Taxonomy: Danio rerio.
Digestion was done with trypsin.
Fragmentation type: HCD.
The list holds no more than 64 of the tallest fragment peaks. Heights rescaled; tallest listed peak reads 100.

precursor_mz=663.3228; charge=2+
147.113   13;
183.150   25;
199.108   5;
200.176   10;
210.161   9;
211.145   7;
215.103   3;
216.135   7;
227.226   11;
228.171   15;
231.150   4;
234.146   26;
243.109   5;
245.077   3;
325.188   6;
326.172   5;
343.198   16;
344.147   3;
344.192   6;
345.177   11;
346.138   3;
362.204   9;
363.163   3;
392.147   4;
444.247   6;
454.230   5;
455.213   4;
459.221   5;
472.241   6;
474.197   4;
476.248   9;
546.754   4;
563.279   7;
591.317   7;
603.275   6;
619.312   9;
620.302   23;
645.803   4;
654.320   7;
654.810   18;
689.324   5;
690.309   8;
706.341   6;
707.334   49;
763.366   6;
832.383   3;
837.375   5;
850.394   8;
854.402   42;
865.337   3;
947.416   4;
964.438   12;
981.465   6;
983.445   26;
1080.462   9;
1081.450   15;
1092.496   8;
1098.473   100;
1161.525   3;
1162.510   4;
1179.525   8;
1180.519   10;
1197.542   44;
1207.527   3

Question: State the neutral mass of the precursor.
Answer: Result 1324.631 Da; calc: (m/z − 1.00728) × 2.

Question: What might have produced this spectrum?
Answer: KVDEFSGSNQSK, probability 0.99

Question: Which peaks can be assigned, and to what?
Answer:
| m/z | ion |
|---|---|
| 147.11 | y1+ |
| 234.15 | y2+ |
| 362.20 | y3+ |
| 476.25 | y4+ |
| 563.28 | y5+ |
| 620.30 | y6+ |
| 707.33 | y7+ |
| 854.40 | y8+ |
| 983.45 | y9+ |
| 1098.47 | y10+ |
| 1197.54 | y11+ |
| 228.17 | b2+ |
| 343.20 | b3+ |
| 472.24 | b4+ |
| 619.31 | b5+ |
| 706.34 | b6+ |
| 763.37 | b7+ |
| 850.39 | b8+ |
| 964.44 | b9+ |
| 1092.50 | b10+ |
| 546.75 | b10++ |
| 1179.53 | b11+ |
| 216.14 | y2-H2O+ |
| 344.19 | y3-H2O+ |
| 345.18 | y3-NH3+ |
| 459.22 | y4-NH3+ |
| 603.28 | y6-NH3+ |
| 690.31 | y7-NH3+ |
| 837.38 | y8-NH3+ |
| 1080.46 | y10-H2O+ |
| 1081.45 | y10-NH3+ |
| 1180.52 | y11-NH3+ |
| 210.16 | b2-H2O+ |
| 211.15 | b2-NH3+ |
| 325.19 | b3-H2O+ |
| 326.17 | b3-NH3+ |
| 454.23 | b4-H2O+ |
| 455.21 | b4-NH3+ |
| 832.38 | b8-H2O+ |
| 947.42 | b9-NH3+ |
| 1161.53 | b11-H2O+ |
| 1162.51 | b11-NH3+ |
| 200.18 | a2+ |
| 444.25 | a4+ |
| 591.32 | a5+ |
| 654.32 | parent-H2O++ |
| 654.81 | parent-NH3++ |
| 215.10 | int VD |
| 243.11 | int NQ |
| 245.08 | int DE |
| 344.15 | int VDE |
| 346.14 | int SGSN |
| 392.15 | int DEF |

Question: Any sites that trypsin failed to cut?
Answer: Cleavage was missed after K1, for a total of 1.

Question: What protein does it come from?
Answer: Thioredoxin (txnb, Q6DGI6), residues 87 to 98.

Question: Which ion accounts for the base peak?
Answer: m/z 1098.473 represents y10+, namely the last 10 residues (DEFSGSNQSK), charge 1+.

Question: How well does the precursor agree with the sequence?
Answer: The expected m/z is 663.3202, making the error +3.9 ppm.